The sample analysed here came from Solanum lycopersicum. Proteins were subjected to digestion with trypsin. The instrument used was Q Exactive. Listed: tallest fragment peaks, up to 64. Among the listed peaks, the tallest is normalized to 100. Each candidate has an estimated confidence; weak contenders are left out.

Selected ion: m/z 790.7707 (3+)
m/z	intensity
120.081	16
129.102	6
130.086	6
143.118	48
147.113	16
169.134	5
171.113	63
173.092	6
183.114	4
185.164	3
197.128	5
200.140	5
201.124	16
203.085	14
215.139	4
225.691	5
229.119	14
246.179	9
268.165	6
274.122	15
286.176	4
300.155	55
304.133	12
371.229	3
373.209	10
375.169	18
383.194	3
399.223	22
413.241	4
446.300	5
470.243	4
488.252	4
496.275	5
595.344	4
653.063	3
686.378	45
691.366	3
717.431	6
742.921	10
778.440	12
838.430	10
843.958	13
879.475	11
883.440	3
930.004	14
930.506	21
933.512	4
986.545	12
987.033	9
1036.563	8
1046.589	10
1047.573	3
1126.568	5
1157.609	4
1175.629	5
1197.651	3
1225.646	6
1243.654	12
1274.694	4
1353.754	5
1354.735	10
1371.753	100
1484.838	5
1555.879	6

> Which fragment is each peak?
ion	m/z
y1	147.11
y2	246.18
y4	446.30
y6	717.43
y8	933.51
y9	1046.59
y10	1175.63
y11	1274.69
y12	1371.75
y12(2+)	686.38
y13	1484.84
y13(2+)	742.92
y14	1555.88
y14(2+)	778.44
y15(2+)	843.96
y16(2+)	879.48
y17(2+)	930.00
y18(2+)	986.55
b2	171.11
b3	300.16
b4	399.22
y1-H2O	129.10
y1-NH3	130.09
y4-NH3(2+)	215.14
y10-H2O	1157.61
y12-H2O	1353.75
y12-NH3	1354.74
b6-H2O	595.34
a2	143.12
a4	371.23
internal-PV-CO	169.13
internal-TA	173.09
internal-SL-H2O	183.11
internal-PV	197.13
internal-SL	201.12
internal-AM	203.09
internal-VE	229.12
internal-LTA-H2O	268.17
internal-AMA	274.12
internal-LTA	286.18
internal-TAM	304.13
internal-TAMA	375.17
y17(2+) isotope	930.51

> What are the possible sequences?
  AVEVLTAMALPVELTDRDSLVK - 0.99